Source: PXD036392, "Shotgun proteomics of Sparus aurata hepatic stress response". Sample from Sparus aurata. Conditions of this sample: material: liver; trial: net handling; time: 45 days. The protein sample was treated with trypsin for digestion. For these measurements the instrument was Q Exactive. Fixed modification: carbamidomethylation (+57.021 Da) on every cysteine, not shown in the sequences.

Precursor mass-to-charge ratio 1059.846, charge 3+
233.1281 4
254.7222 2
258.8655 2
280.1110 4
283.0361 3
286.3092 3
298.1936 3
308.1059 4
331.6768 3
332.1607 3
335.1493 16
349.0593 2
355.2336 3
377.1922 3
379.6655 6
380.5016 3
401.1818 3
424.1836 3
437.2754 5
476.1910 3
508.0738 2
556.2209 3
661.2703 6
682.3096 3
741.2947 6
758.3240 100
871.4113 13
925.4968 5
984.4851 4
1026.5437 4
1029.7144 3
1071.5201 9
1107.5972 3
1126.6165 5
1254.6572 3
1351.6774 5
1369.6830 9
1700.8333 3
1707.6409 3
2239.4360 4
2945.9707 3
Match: QILVGDIGETVEDPYACFVSLLPPNDCR (0.90)
PTMs: only the fixed ones | Monoisotopic mass: 3176.5158 Da | Matched intensity: 78% | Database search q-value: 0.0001 | Protein: Cofilin 2 (muscle) (CFL2, A0A671YIH5) | Taxon: Sparus aurata
What each peak is:
m/z 335.1493: y2
m/z 661.2703: y5
m/z 758.3240: y6
m/z 379.6655: y6^2
m/z 871.4113: y7
m/z 984.4851: y8
m/z 1071.5201: y9
m/z 355.2336: b3
m/z 925.4968: b9
m/z 1026.5437: b10
m/z 1254.6572: b12
m/z 1369.6830: b13
m/z 1700.8333: b16
m/z 741.2947: y6-NH3
m/z 437.2754: b4-NH3
m/z 1107.5972: b11-H2O
m/z 1351.6774: b13-H2O
m/z 280.1110: int(CF-CO)
m/z 308.1059: int(CF)
m/z 332.1607: int(PYA)
m/z 424.1836: int(PPND)